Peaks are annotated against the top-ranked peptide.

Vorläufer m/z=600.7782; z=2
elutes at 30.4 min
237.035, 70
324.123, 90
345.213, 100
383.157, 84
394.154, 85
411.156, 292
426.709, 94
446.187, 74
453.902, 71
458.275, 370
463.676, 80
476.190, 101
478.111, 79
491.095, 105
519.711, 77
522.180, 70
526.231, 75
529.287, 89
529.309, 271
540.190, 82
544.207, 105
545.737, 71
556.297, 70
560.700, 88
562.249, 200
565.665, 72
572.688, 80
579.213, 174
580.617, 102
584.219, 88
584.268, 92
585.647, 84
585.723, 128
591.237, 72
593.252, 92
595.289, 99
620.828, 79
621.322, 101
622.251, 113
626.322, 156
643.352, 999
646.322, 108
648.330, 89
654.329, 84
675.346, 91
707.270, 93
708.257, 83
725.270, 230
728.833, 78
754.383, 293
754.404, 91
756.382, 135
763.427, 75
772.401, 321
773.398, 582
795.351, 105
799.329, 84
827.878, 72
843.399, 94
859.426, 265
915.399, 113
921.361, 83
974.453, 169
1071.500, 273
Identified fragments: 458.275 = y4 | 529.309 = y5 | 540.190 = b5-18 | 626.322 = y6-17 | 643.352 = y6 | 725.270 = b7-18 | 754.383 = y7-18 | 772.401 = y7 | 859.426 = y8 | 974.453 = y9 | 1071.500 = y10
Possible peptides:
1. EPDSENAPVSR (0.99)
Molecular formula: C48H77N15O21 | Backbone bonds with an ion: 7 of 10 | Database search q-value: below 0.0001 | Protein match: Uncharacterized transporter C22F8.04 (SPAC22F8.04, Q9UUI8) | Location: 76-86 | Taxon: Schizosaccharomyces pombe | Precursor neutral mass: 1199.542 Da | Order not fixed by the main ion series: P8-R11

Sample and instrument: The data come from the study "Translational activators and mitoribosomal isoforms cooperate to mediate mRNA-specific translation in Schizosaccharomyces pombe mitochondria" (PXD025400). Sample: Schizosaccharomyces pombe 927. Conditions of this sample: material: mitochondria; extract: anti-cMyc immunoprecipitate. The protease here was trypsin. Instrument of acquisition: timsTOF Pro.